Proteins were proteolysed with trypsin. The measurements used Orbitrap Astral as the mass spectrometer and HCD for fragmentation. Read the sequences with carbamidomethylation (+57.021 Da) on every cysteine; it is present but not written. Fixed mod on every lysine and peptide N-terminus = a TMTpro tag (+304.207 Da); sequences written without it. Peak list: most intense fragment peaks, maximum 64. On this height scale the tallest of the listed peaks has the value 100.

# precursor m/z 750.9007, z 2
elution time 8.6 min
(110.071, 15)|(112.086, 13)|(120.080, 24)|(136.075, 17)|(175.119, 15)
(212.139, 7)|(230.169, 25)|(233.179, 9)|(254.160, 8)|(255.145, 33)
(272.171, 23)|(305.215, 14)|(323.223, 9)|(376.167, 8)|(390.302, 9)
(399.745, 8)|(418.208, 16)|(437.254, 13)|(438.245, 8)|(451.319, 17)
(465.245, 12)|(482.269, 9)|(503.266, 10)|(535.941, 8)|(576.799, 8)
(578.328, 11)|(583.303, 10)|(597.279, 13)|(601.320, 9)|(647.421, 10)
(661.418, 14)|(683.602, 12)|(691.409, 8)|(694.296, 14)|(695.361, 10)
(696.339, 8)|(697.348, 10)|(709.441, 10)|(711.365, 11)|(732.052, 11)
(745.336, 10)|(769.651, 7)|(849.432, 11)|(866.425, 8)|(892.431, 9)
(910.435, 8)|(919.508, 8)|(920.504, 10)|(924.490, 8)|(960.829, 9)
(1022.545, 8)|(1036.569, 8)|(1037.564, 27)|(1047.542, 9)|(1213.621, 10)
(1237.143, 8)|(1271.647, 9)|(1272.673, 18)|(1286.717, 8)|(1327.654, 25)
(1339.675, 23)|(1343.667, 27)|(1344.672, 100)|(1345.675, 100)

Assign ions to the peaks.
175.119: y1
272.171: y2
696.339: y5
1036.569: y8
465.245: b1
578.328: b2
691.409: b3
919.508: b5
254.160: y2-H2O
255.145: y2-NH3
418.208: y3-NH3
437.254: a1
112.086: imm. R-NH3
120.080: imm. F
136.075: imm. Y
305.215: whole tag

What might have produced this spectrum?
CLLNNFYPR
Chance of being right: 0.99

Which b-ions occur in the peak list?
b1, b2, b3 and b5.

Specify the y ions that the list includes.
y1, y2, y5 and y8.

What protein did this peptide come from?
Immunoglobulin kappa constant (IGKC, P01834), residues 27 to 35; it is shared, with other genes numbering 1.